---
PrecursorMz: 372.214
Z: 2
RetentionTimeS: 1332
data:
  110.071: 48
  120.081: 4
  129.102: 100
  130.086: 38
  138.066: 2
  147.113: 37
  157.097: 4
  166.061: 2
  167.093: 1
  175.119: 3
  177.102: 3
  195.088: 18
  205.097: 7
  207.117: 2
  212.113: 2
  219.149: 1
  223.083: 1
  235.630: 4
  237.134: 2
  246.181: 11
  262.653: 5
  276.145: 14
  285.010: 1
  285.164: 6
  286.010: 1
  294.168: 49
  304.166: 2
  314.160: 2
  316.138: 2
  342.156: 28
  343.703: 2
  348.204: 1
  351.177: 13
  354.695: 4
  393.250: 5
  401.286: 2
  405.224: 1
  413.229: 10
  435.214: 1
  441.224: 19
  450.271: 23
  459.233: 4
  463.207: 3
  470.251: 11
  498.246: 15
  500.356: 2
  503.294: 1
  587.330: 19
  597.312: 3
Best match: GVHGFVK, 99%
Molecular formula: C35H54N10O8; Calculated mass: 742.4126 Da; Bond coverage: 6 of 6; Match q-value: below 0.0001; From protein: Carboxypeptidase D (CPD, O75976); Protein's organism: Homo sapiens; Order taken from the database: none
Marked peaks: {"110.071": "H immonium", "120.081": "F immonium", "129.102": "a2", "130.086": "y1-NH3", "147.113": "y1", "157.097": "b2", "167.093": "internal HG-CO", "177.102": "internal GF-CO", "195.088": "internal HG", "205.097": "internal GF", "237.134": "internal VH", "246.181": "y2", "276.145": "b3-H2O", "294.168": "y5 2+", "304.166": "internal GFV", "342.156": "internal HGF", "343.703": "y6 2+", "351.177": "b4", "393.250": "y3", "441.224": "internal VHGF", "450.271": "y4", "470.251": "a5", "498.246": "b5", "587.330": "y5", "597.312": "b6"}

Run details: The sample was taken from Homo sapiens. Recorded for this sample: strain: ARPE-19; material: late endosomes; genotype: wild type. The enzyme used for digestion was trypsin. Instrument: Q Exactive HF.